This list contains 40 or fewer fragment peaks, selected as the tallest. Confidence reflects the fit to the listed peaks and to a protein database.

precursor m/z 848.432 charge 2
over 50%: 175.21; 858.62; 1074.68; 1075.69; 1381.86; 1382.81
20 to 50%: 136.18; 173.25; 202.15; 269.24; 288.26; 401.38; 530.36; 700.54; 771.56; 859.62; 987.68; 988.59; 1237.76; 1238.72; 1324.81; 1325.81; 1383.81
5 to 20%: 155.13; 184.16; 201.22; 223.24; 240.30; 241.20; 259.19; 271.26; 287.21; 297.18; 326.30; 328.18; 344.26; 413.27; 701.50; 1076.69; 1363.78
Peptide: GGSIGSYSESAGIEIIR
Confidence: 99%
Other contenders: none in contention
Theoretical neutral mass: 1694.8475 Da
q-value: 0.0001
From protein: alanine transaminase (409196, A0A7M7GL01)
Protein positions: 166-182
Precursor neutral mass: 1694.849 Da
Peaks accounted for: imm Y 136.18, y1 175.21, b3-H2O 184.16, b3 202.15, y2-NH3 271.26, a4 287.21, y2 288.26, b4-H2O 297.18, a5 344.26, y3 401.38, y4 530.36, y6 700.54, y6 isotope 701.50, y7 771.56, y8 858.62, y8 isotope 859.62, y9 987.68, y9 isotope 988.59, y10 1074.68, y10 isotope 1075.69, y11 1237.76, y11 isotope 1238.72, y12 1324.81, y12 isotope 1325.81, y13-H2O 1363.78, y13 1381.86, y13 isotope 1382.81

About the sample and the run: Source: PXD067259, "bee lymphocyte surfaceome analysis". Taxonomy: Apis mellifera. Recorded for this sample: material: hemocytes; extract: cell-surface tryptic shaving peptides. Enzyme used for proteolysis: trypsin. Run on Orbitrap Exploris 240, fragmented with HCD. Fragments were measured at unit resolution, so match them within 0.5 m/z.